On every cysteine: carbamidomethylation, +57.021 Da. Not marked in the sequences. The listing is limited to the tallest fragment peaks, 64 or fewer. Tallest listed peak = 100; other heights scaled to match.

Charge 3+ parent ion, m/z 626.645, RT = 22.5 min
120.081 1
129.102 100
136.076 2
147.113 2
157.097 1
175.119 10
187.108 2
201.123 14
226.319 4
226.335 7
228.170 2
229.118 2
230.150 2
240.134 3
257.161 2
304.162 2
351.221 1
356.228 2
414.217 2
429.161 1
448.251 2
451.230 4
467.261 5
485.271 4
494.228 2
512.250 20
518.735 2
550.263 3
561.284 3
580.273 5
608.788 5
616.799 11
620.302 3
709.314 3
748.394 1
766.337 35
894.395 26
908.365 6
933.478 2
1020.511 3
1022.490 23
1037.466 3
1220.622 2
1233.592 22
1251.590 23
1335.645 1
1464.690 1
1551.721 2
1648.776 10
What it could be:
1. TKPSEDSLSGQKGDSVSR (good)
Modified residues: none | Formula: C75H128N24O32 | Monoisotopic mass: 1876.9126 Da | Matched intensity: 11% | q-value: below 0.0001 | Measured neutral mass: 1876.913 Da
Ion assignments: 175.12 [y1] | 230.15 [b2] | 448.25 [y4] | 550.26 [y16^3+] | 620.30 [y6] | 748.39 [y7] | 933.48 [y9] | 1020.51 [y10] | 1220.62 [y12] | 1335.65 [y13] | 1464.69 [y14] | 1551.72 [y15] | 1648.78 [y16]
Likely co-fragmented peptide: EVKQGEEFER, charge 2, m/z 625.80; its peaks: 229.12 [b2] | 304.16 [y2] | 451.23 [y3] | 485.27 [b4] | 580.27 [y4] | 709.31 [y5] | 766.34 [y6] | 894.40 [y7] | 1022.49 [y8]

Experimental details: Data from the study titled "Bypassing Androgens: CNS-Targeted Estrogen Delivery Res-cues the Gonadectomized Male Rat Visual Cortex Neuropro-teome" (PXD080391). The material is from Rattus norvegicus. The sample: strain: Brown Norway; material: visual cortex. Digestion was done with trypsin. The instrument used was Orbitrap Exploris 480.